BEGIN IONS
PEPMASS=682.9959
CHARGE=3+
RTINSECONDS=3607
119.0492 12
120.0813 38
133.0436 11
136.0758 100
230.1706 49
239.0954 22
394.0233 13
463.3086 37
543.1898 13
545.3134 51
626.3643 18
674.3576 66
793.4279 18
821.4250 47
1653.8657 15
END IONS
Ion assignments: 136.0758: imm. Y | 674.3576: b4 | 545.3134: b3 | 230.1706: whole tag | 821.4250: b5 | 120.0813: imm. F | 463.3086: y2 | 793.4279: a5 | 133.0436: imm. C(cam)
Proposed peptide: [+229.1629]-SLDEFYC[+57.0215]YNYSK[+229.1629]
Match probability: 0.90
Molecular formula: C88[13C]8H137N17[15N]2O28S
Bonds covered: 4 of 11
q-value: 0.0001
Protein's organism: Danio rerio
Measured neutral mass: 2045.966 Da

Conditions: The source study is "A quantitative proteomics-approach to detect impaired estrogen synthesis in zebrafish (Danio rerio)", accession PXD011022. The specimen is from Danio rerio. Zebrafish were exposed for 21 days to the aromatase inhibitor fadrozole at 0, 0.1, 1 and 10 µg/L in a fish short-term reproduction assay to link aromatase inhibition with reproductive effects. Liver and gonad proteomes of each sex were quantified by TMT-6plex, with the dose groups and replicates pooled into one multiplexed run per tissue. Sample conditions: material: testis; time: 21 days exposure. The enzyme used for digestion was trypsin. Mass spectrometer: Q Exactive.